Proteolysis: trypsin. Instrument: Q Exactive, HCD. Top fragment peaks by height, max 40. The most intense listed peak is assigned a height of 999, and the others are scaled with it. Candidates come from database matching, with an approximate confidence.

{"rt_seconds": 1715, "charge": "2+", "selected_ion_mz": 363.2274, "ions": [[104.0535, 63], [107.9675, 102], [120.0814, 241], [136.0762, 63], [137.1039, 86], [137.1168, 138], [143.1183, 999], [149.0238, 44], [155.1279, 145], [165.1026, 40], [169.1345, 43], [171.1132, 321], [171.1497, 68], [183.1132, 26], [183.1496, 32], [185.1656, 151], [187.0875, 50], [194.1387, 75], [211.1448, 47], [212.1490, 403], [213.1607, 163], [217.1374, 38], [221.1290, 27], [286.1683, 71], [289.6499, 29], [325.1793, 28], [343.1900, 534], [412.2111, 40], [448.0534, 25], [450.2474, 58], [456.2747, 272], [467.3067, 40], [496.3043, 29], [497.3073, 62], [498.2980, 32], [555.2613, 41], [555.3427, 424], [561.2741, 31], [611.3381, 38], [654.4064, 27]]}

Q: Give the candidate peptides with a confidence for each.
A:
  AVVLMGK[+8.0142]: 0.99

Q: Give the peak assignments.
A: 143.12 [a2+], 343.19 [y3+], 555.34 [y5+], 212.15 [y2+], 171.11 [b2+], 456.27 [y4+], 213.16 [int(VL)], 185.17 [int(VL-CO)], 155.13 [y1+], 137.12 [y1-H2O+], 194.14 [y2-H2O+], 104.05 [imm. M], 325.18 [y3-H2O+], 654.41 [y6+]

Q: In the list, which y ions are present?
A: y1, y2, y3, y4, y5 and y6.

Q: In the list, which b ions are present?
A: b2.